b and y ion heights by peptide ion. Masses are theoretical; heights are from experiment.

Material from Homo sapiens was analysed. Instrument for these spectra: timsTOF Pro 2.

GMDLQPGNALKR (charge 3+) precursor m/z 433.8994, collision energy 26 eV
'378.230' '50' y7++
'487.335' '72' y4
'498.801' '54' y9++
'556.315' '100' y10++
'601.378' '44' y5
'642.292' '29' b6
'658.399' '100' y6
'755.452' '86' y7
'883.511' '51' y8

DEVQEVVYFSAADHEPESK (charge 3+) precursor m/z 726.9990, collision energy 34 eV
'245.077' '34' b2
'344.145' '47' b3
'460.240' '40' y4
'472.204' '34' b4
'492.225' '19' y9++
'535.741' '23' y10++
'589.283' '27' y5
'601.246' '45' b5
'609.275' '29' y11++
'690.807' '66' y12++
'700.315' '22' b6
'726.342' '27' y6
'740.341' '100' y13++
'789.875' '38' y14++
'799.383' '16' b7
'841.369' '20' y7
'854.397' '83' y15++
'860.378' '10' b15++
'912.406' '37' y8
'918.426' '76' y16++
'962.447' '4' b8
'967.960' '31' y17++
'983.443' '17' y9
'1032.481' '13' y18++
'1070.475' '30' y10
'1109.515' '8' b9
'1217.543' '14' y11
'1380.607' '15' y12
'1479.675' '6' y13

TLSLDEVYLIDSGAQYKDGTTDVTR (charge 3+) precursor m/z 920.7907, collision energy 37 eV
'302.171' '10' b3
'375.235' '5' y3
'415.255' '4' b4
'530.282' '7' b5
'591.310' '1' y5
'642.315' '7' y11++
'659.325' '8' b6
'692.357' '7' y6
'706.344' '7' y13++
'749.379' '7' y7
'749.860' '11' y14++
'758.393' '14' b7
'807.374' '7' y15++
'863.916' '13' y16++
'864.406' '8' y8
'920.458' '100' y17++
'921.456' '57' b8
'992.501' '1' y9
'1001.989' '30' y18++
'1006.497' '6' b18++
'1034.540' '1' b9
'1051.524' '17' y19++
'1085.531' '3' b20++
'1116.045' '8' y20++
'1147.625' '6' b10
'1155.564' '3' y10
'1173.558' '6' y21++
'1230.100' '10' y22++
'1273.616' '14' y23++
'1498.713' '5' y14

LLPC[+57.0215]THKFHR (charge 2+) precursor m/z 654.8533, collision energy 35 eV
'484.259' '83' b4
'585.307' '35' b5
'587.341' '100' y4
'722.365' '28' b6
'724.400' '97' y5
'825.448' '67' y6
'1134.588' '28' b9

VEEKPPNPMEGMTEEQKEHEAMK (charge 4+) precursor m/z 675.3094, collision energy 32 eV
'229.118' '66' b2
'478.233' '54' y4
'583.309' '88' b5
'680.314' '16' y11++
'744.334' '54' y6
'745.834' '66' y12++
'774.345' '94' y13++
'794.404' '76' b7
'838.866' '98' y14++
'872.429' '98' y7
'904.387' '82' y15++
'952.913' '100' y16++
'1000.488' '27' y8
'1022.498' '90' b9
'1058.461' '58' y18++
'1106.987' '16' y19++
'1129.531' '53' y9

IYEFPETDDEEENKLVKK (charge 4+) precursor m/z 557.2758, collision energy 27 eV
'277.155' '24' b2
'406.197' '100' b3
'553.266' '11' b4
'616.330' '47' y10++
'650.318' '67' b5
'673.844' '98' y11++
'724.367' '47' y12++
'779.361' '61' b6
'788.889' '62' y13++
'837.415' '78' y14++
'987.583' '48' y8